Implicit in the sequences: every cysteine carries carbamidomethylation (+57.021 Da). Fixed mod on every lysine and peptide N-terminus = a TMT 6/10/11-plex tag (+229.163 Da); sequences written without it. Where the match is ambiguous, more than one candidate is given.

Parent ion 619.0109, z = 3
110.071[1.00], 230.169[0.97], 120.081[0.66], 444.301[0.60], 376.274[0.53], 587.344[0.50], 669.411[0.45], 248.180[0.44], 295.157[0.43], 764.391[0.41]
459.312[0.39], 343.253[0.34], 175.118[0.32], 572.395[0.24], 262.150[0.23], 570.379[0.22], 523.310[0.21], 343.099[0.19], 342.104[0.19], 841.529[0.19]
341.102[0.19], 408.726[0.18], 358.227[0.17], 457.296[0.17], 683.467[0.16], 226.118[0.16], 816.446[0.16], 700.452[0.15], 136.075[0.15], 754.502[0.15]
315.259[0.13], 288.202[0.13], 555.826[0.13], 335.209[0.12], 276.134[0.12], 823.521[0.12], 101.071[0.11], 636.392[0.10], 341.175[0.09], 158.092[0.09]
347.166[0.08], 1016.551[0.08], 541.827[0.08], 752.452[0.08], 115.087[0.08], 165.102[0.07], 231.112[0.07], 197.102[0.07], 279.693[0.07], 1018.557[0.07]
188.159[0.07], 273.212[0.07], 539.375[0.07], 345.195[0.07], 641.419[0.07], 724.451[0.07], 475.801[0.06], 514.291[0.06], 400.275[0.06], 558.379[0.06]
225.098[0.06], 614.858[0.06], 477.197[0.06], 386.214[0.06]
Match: LTPQM[+15.9949]FQQLM[+15.9949]K (99%)
Modified residues: oxidation on M5 and oxidation on M10
Theoretical neutral mass: 1854.0149 Da
Precursor error: -2.2 ppm
Taxon: Mus musculus
Precursor neutral mass: 1854.011 Da
Stretches of unproven order: P3-Q4, F6-Q8
What each peak is:
  376.274 y1
  523.310 y2
  636.392 y3
  343.253 b1
  444.301 b2
  669.411 b4
  816.446 b5
  459.312 y2-CH4SO
  572.395 y3-CH4SO
  700.452 y4-CH4SO
  752.452 b5-CH4SO
  315.259 a1
  641.419 a4
  101.071 imm Q
  120.081 imm F
  230.169 cleaved tag

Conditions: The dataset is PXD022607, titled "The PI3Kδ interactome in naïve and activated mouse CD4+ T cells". Species: Mus musculus. The sample: material: CD4+ T cell blasts; extract: streptavidin affinity purification; mixed: p110δ-AviTag vs control pull-down, unstimulated vs TCR-stimulated. Digestion enzyme: trypsin. The instrument in this experiment was Q Exactive Plus; ions were fragmented by HCD.